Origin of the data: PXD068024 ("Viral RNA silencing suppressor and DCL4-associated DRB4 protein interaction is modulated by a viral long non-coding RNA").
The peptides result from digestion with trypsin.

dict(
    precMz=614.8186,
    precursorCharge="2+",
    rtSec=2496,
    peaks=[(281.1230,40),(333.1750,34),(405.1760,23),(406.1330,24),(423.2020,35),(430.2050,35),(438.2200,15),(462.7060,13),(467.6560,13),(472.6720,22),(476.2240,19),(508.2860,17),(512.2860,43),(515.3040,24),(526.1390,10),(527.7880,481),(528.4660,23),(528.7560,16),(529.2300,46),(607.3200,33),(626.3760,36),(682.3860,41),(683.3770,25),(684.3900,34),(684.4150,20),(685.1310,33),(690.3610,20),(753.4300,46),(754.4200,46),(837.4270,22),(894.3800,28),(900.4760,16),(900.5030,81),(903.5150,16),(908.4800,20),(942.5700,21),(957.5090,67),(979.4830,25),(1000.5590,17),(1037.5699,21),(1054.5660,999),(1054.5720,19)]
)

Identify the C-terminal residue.
Lysine (K).

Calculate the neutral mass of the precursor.
1227.623 Da, from (m/z − 1.00728) × 2.

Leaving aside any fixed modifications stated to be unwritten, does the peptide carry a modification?
No, there is none to report.

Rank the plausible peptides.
{"SSPGFAGIFFAK": 0.99}

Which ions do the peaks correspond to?
y4 = 512.2860, y6 = 682.3860, y7 = 753.4300, y8 = 900.5030, y9 = 957.5090, y10 = 1054.5720, y10^2+ = 527.7880, int. PGFAG = 430.2050

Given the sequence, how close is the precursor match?
By calculation the m/z is 614.8217, which means an error of -5.0 ppm.